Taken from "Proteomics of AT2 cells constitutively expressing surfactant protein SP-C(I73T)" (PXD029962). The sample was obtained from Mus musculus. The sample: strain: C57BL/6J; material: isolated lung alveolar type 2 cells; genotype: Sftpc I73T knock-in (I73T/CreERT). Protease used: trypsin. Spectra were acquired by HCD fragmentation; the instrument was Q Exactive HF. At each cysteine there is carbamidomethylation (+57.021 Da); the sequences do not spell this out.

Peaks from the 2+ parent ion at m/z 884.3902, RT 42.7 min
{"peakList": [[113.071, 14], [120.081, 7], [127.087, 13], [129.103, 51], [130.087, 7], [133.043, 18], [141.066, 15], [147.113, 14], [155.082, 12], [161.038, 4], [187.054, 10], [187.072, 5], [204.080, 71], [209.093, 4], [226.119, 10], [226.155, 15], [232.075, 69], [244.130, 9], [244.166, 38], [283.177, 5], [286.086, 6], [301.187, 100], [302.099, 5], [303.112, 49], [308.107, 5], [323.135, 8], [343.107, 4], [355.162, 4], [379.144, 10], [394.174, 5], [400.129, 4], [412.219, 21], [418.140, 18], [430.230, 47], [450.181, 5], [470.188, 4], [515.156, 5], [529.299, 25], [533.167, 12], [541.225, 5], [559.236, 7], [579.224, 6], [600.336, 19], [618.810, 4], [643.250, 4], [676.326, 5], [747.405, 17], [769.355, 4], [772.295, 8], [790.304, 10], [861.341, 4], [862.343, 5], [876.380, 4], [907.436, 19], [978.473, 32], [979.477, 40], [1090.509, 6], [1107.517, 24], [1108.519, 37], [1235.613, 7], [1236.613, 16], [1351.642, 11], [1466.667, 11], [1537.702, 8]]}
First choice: CAADDKEACFAVEGPK
Chance of being right: 99%
Modified residues: only the fixed ones
Chemical formula: C73H114N20O27S2
Monoisotopic mass: 1766.7604 Da
Mass error: +3.1 ppm
Matched intensity: 75%
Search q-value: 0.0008
Source protein: Albumin (ALB, P02769)
Protein positions: 582-597
Protein's organism: Bos taurus
Order not shown by the fragments: C1-A2
Fragment annotation: 147.113 is y1+; 244.166 is y2+; 301.187 is y3+; 430.230 is y4+; 529.299 is y5+; 600.336 is y6+; 747.405 is y7+; 907.436 is y8+; 978.473 is y9+; 1107.517 is y10+; 1235.613 is y11+; 232.075 is b2+; 303.112 is b3+; 418.140 is b4+; 533.167 is b5+; 790.304 is b7+; 861.341 is b8+; 129.103 is y1-H2O+; 130.087 is y1-NH3+; 226.155 is y2-H2O+; 283.177 is y3-H2O+; 412.219 is y4-H2O+; 400.129 is b4-H2O+; 515.156 is b5-H2O+; 643.250 is b6-H2O+; 772.295 is b7-H2O+; 133.043 is a1+; 204.080 is a2+; 127.087 is internal-GP-CO; 155.082 is internal-GP; 187.072 is internal-AD; 244.130 is internal-DK; 302.099 is internal-ADD; 308.107 is internal-CF; 379.144 is internal-ACF; 450.181 is internal-ACFA; 120.081 is immonium F